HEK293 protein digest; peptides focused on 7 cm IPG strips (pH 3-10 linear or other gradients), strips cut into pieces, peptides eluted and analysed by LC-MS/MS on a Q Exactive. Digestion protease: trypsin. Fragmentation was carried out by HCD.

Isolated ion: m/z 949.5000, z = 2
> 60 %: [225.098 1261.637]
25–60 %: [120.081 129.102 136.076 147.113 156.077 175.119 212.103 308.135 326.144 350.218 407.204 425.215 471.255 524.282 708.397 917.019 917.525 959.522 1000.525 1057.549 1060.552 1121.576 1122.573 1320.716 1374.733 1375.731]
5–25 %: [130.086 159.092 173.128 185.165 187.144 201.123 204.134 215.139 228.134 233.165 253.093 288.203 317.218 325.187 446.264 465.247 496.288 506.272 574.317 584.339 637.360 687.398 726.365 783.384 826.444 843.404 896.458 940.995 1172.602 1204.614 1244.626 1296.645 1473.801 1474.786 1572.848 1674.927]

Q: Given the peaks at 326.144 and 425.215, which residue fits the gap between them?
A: Observed 99.071, residue mass 99.068, matched to valine (V).

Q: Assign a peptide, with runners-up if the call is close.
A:
* SHTVVIGFGPSELQELGK (confidence 99%)

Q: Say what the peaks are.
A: imm. F (120.081); y1-H2O (129.102); y1-NH3 (130.086); y1 (147.113); internal TV-CO (173.128); internal TV (201.123); y2 (204.134); b2 (225.098); b3-H2O (308.135); y3 (317.218); b3 (326.144); b4-H2O (407.204); b4 (425.215); y4 (446.264); a5 (496.288); b5-H2O (506.272); b5 (524.282); y5 (574.317); b6 (637.360); y6 (687.398); precursor-NH3++ (940.995); y9 (1000.525); y10 (1057.549); y11 (1204.614); y12-NH3 (1244.626); y12 (1261.637); y13 (1374.733); y13 iso1 (1375.731); y14 (1473.801); y15 (1572.848)

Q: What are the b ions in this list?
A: b2, b3, b4, b5 and b6.

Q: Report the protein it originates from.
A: Outer kinetochore KNL1 complex subunit KNL1 (KNL1, Q8NG31), residues 793 to 810.